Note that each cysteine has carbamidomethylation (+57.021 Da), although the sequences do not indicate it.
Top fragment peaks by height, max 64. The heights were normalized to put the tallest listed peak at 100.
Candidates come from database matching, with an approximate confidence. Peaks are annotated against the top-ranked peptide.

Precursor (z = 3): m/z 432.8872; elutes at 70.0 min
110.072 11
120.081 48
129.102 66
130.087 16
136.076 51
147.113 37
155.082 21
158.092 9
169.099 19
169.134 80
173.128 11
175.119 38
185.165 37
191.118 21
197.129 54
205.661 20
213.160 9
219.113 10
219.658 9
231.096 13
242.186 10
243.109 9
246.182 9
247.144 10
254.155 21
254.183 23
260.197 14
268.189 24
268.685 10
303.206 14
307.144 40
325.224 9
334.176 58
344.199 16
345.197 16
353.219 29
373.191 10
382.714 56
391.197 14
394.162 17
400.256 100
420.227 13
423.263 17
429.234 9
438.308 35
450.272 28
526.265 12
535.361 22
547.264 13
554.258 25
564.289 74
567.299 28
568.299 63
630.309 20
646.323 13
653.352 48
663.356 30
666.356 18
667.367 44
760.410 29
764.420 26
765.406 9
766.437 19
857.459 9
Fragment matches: 147.113 y1 +K, 246.182 y2 +V, 303.206 y3 +G, 400.256 y4 +P, 630.309 y6 +DD, 391.197 b3 +KFD, 554.258 b4 +Y, 334.176 b5 2+ +L, 129.102 y1-H2O, 130.087 y1-NH3, 307.144 y6-NH3 2+, 373.191 b3-H2O, 526.265 a4, 120.081 imm. F, 136.076 imm. Y
Interpretation: KFDYLDDPGVK, firm, 99%
Formula: C60H89N13O19 | Precursor error: +0.0 ppm | Share of listed intensity explained: 31% | Bonds covered: 7 of 10 | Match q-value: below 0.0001 | Order not shown by the fragments: K1-D3
Likely also present: LKVPPPVNQFR [z=3] - 175.119 y1, 242.186 b2, 438.308 b4, 535.361 b5, 564.289 y4, 663.356 y5, 760.410 y6, 857.459 y7

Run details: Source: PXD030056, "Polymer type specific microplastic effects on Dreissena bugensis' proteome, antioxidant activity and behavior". The biological material was derived from Dreissena rostriformis bugensis. Sample conditions: material: digestive gland. Proteins were subjected to digestion with trypsin. Instrument for these spectra: Q Exactive HF-X.